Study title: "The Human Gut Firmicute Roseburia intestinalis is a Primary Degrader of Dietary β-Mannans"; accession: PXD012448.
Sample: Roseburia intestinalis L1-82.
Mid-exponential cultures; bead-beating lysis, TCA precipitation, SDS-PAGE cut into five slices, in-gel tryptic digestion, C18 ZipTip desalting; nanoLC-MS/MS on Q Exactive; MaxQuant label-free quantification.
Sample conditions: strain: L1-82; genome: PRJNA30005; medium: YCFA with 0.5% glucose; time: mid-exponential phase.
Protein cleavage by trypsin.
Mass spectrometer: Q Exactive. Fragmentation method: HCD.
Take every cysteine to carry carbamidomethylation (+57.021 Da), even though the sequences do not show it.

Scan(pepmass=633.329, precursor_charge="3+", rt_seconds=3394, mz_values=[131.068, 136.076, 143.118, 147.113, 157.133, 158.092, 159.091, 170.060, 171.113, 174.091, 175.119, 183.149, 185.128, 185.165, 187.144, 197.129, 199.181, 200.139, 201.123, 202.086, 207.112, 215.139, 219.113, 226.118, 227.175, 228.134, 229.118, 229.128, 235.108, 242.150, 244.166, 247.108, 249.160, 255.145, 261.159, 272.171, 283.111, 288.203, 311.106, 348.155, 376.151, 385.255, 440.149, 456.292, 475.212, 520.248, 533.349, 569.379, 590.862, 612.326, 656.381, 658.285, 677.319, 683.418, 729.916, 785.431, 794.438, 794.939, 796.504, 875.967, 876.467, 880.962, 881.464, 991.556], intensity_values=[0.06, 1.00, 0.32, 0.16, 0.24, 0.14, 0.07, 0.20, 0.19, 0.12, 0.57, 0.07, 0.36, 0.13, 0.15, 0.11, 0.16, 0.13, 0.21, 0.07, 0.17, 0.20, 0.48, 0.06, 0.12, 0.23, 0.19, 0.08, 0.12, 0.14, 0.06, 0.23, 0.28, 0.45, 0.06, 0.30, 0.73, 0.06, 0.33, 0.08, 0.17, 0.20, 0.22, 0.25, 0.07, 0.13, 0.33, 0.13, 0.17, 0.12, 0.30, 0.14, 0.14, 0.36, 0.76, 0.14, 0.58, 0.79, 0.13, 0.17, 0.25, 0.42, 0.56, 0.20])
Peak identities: 175.119 y1; 272.171 y2; 385.255 y3; 456.292 y4; 569.379 y5; 683.418 y6; 796.504 y7; 533.349 y9²⁺; 590.862 y10²⁺; 656.381 y11²⁺; 729.916 y12²⁺; 794.438 y13²⁺; 875.967 y14²⁺; 311.106 b2; 440.149 b3; 158.092 y1-NH3; 255.145 y2-NH3; 785.431 y13-H2O²⁺; 247.108 b2-CH4SO; 376.151 b3-CH4SO; 283.111 a2; 157.133 int(LA-CO); 185.128 int(LA); 199.181 int(LI-CO); 200.139 int(IN-CO); 227.175 int(LI); 228.134 int(IN); 136.076 Imm-Y; 794.939 y13²⁺ 13C; 876.467 y14²⁺ 13C
Candidate sequences:
1) M[+15.9949]YEFMDRLINLALPR 99%
Mods: oxidation on M1 | Calculated mass: 1896.9590 Da | Intensity explained: 64% | Backbone bonds with an ion: 13 of 14 | Protein match: Large ribosomal subunit protein uL5 (rplE, C7GCZ3) | Neutral mass: 1896.965 Da | Order taken from the database: R7-L8